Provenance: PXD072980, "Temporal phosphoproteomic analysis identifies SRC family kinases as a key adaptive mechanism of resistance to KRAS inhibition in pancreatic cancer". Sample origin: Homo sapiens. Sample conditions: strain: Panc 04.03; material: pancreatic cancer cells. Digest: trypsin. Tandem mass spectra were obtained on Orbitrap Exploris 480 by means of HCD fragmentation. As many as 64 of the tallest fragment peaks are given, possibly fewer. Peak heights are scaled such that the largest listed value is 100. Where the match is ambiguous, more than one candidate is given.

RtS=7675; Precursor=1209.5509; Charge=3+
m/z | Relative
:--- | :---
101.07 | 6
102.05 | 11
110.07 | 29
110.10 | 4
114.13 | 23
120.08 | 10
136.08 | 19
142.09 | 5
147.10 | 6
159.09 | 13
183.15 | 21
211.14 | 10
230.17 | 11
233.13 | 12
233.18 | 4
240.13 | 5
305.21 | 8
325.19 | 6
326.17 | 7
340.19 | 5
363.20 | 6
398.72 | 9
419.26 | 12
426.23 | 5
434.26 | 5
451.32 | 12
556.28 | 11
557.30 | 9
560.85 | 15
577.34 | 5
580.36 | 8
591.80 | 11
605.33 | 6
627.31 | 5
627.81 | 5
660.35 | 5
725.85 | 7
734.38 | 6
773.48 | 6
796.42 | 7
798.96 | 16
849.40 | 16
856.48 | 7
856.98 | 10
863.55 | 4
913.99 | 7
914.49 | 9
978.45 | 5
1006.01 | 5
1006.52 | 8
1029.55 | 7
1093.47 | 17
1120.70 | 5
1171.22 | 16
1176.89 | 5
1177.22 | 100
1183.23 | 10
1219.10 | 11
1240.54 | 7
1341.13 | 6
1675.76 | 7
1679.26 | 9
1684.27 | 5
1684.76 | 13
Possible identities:
1. [+304.2071]-NWEDEDFY[+79.9663]DSDDDTFLDRTGLIEK[+304.2071] [favoured, 65%]
2. [+304.2071]-NWEDEDFYDS[+79.9663]DDDTFLDRTGLIEK[+304.2071] [outside chance, 35%]
Same sequence; the site is what is uncertain.
Species: Homo sapiens
Neutral mass: 3625.631 Da
Fragment annotation under the best match: 102.05 [immonium E]; 120.08 [immonium F]; 136.08 [immonium Y]; 159.09 [immonium W]; 305.21 [tag ion]; 419.26 [b1]; 451.32 [y1]; 560.85 [y7(2+)]; 577.34 [a2]; 580.36 [y2]; 605.33 [b2]; 734.38 [b3]; 798.96 [y11(2+)]; 849.40 [b4]; 856.48 [y12(2+)]; 856.98 [y12(2+)+i]; 863.55 [y5]; 913.99 [y13(2+)]; 914.49 [y13(2+)+i]; 978.45 [b5]; 1006.01 [y15-H2O(2+)]; 1006.52 [y15-H2O(2+)+i]; 1093.47 [b6]; 1120.70 [y7]; 1176.89 [precursor-H3PO4(3+)]; 1240.54 [b7]